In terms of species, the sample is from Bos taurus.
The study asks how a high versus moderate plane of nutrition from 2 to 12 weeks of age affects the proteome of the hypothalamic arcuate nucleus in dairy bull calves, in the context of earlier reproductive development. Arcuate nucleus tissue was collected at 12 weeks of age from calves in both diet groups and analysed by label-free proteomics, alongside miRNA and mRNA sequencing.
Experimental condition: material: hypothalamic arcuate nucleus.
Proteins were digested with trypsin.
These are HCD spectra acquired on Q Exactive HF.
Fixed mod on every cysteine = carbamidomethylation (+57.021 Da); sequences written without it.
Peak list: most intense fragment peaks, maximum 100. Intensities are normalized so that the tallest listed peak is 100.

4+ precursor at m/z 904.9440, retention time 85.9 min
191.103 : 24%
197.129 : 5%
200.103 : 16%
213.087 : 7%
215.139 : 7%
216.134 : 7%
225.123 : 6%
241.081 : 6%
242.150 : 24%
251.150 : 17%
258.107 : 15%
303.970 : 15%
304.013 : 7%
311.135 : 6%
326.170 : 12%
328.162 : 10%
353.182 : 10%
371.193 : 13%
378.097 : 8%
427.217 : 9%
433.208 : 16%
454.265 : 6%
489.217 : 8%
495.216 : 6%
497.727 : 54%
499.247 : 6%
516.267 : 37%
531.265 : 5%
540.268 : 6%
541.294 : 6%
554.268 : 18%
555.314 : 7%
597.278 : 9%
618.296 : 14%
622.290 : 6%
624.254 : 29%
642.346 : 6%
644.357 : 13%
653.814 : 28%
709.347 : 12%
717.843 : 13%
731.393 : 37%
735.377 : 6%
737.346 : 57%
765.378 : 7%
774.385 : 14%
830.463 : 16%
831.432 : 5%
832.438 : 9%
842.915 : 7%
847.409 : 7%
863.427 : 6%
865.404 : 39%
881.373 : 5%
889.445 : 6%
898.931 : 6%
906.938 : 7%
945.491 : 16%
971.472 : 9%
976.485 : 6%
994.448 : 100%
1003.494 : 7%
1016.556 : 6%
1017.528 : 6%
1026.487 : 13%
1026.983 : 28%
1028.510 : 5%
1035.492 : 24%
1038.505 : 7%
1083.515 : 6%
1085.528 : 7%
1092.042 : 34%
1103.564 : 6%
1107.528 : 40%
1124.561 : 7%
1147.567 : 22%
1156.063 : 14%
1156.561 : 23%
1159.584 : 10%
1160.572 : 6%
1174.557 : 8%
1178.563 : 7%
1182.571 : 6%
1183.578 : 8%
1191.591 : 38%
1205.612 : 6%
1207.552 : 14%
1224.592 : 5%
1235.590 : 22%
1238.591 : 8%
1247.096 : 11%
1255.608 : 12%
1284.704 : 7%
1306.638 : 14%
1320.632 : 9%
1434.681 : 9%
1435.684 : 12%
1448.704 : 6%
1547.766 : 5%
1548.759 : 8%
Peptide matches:
1) LHDEEIQELQAQIQEQHVQIDM[+15.9949]DVSKPDLTA (confidence 99%)
Modifications: oxidation on M22; Elemental formula: C153H246N42O57S; Matched intensity: 83%; Bonds covered: 24 of 30; Source protein: Vimentin (VIM, P48616); Location: 237-267; Peptide ends: one end was not made by the enzyme; Residues the ladder does not order: L1-H2, D3-E4, D21-M22, P27-L29, T30-A31
Identified fragments: 191.103 (y2); 516.267 (y5); 644.357 (y6); 731.393 (y7); 830.463 (y8); 945.491 (y9); 1207.552 (y11); 1320.632 (y12); 1448.704 (y13); 842.915 (y15(2+)); 906.938 (y16(2+)); 971.472 (y17(2+)); 1092.042 (y19(2+)); 1156.063 (y20(2+)); 1191.591 (y21(2+)); 1255.608 (y22(2+)); 251.150 (b2); 495.216 (b4); 624.254 (b5); 737.346 (b6); 865.404 (b7); 433.208 (b7(2+)); 994.448 (b8); 497.727 (b8(2+)); 1107.528 (b9); 554.268 (b9(2+)); 1235.590 (b10); 618.296 (b10(2+)); 1306.638 (b11); 653.814 (b11(2+)); 1434.681 (b12); 717.843 (b12(2+)); 1547.766 (b13); 774.385 (b13(2+)); 1035.492 (b17(2+)); 1205.612 (b20(2+)); 1083.515 (y19-17(2+)); 1147.567 (y20-17(2+)); 1159.584 (y21-64(2+)); 1182.571 (y21-18(2+)); 1247.096 (y22-17(2+)); 847.409 (b7-18); 489.217 (b8-17(2+)); 765.378 (b13-18(2+)); 1026.487 (b17-18(2+)); 1026.983 (b17-17(2+)); 709.347 (a6); 197.129 (int LT-18); 200.103 (int QA); 213.087 (int PD); 215.139 (int LT); 216.134 (int SK); 242.150 (int IQ); 258.107 (int QE); 326.170 (int PDL); 328.162 (int QAQ); 353.182 (int EIQ-18); 371.193 (int EIQ); 378.097 (int DM[+15.9949]D); 427.217 (int PDLT); 454.265 (int KPDL); 499.247 (int QELQ); 1156.561 (y20(2+) isotope); 1435.684 (b12 isotope); 1548.759 (b13 isotope)